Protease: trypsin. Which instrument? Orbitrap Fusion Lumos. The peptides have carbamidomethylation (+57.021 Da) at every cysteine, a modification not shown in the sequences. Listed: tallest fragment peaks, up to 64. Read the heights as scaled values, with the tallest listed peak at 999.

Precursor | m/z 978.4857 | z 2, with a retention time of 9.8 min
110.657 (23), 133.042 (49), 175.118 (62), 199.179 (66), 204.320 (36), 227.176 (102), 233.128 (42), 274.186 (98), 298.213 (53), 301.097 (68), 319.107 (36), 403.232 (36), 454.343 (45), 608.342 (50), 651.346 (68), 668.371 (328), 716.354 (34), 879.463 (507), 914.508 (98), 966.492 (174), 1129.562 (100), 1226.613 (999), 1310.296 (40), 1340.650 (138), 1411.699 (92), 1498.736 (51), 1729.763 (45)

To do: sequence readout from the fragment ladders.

Since the precursor at m/z 978.4857 has charge 2+, its neutral mass is 1954.957 Da.

y-ion ladder, read starting at the C-terminus, from H2O plus a proton (19.018):
y1 175.118: +156.100 = R
y2 274.186: +99.068 = V
y3 403.232: +129.046 = E
y? 668.371: +265.139 = a mass that would fit H + K
y? 879.463: +211.092 = a mass that would fit N + P
y? 966.492: +87.029 = S
y? 1129.562: +163.070 = Y
y? 1226.613: +97.051 = P
y? 1340.650: +114.037 = N
y? 1411.699: +71.049 = A
y? 1498.736: +87.037 = S
Subtract the last y ion from the whole peptide (MH+): 457.23 = a gap (residues unknown)

b fragments, read from the N-terminus, starting with one proton (1.007):
b2 227.176: +226.169 = a gap consistent with L/I + L/I
b3 298.213: +71.037 = A

The complement of y 1498.736 lies 160.02 from b 298.213: C(+57.02)

These steps get as far as [226.169 Da]ACSANPYS[211.092 Da][265.139 Da]EVR, leaving the gaps open.

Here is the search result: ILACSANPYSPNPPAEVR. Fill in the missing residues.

226.169 Da is IL, whose residues add up to 226.168.
211.092 Da is PN, whose residues add up to 211.096.
265.139 Da is PPA, whose residues add up to 265.143.
Peptide mass: 1954.957 Da (calculated).

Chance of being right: 0.99
Peaks accounted for: 133.042 is imm C(cam); 175.118 is y1; 199.179 is a2; 227.176 is b2; 274.186 is y2; 298.213 is b3; 301.097 is ACS-H2O internal; 319.107 is ACS internal; 403.232 is y3; 651.346 is y6-NH3; 668.371 is y6; 879.463 is y8; 966.492 is y9; 1129.562 is y10; 1226.613 is y11; 1340.650 is y12; 1411.699 is y13; 1498.736 is y14; 1729.763 is y16